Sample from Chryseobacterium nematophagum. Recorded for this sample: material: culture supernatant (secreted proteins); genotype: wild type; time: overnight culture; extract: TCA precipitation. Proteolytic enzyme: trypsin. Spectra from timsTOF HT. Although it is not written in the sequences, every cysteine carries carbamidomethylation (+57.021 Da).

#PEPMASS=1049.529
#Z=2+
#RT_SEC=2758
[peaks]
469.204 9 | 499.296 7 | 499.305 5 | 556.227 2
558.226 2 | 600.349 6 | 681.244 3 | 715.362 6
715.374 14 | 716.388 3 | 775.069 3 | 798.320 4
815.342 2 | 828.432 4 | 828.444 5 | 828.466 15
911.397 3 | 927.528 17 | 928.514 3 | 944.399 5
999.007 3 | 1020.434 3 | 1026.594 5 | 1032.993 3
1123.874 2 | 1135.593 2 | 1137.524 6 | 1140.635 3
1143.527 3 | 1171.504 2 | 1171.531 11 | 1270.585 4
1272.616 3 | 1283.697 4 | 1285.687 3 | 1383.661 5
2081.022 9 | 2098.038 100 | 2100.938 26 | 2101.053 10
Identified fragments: y5 (499.296), y6 +T (600.349), y7 +D (715.374), y8 +I (828.466), y9 +V (927.528), y10 +V (1026.594), y12 +EQ (1283.697), b8 (815.342), b9 +E (944.399), b11 +QV (1171.531), b12 +V (1270.585), b13 +I (1383.661), b5-H2O (469.204), b8-NH3 (798.320), a11 (1143.527), precursor (2098.038)
ID: GDNTVDNVEQVVIDTPVAGR
Certainty: probable, 90%
Mods: none
Elemental formula: C87H144N26O34
Theoretical neutral mass: 2097.0338 Da
Intensity explained: 65%
Bonds covered: 8 of 19
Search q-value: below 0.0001
Source protein: T9SS C-terminal target domain-containing protein (D1632_13500, A0A3M7L785)
Position in protein: 572-591
Taxon: Chryseobacterium nematophagum
Observed mass: 2097.043 Da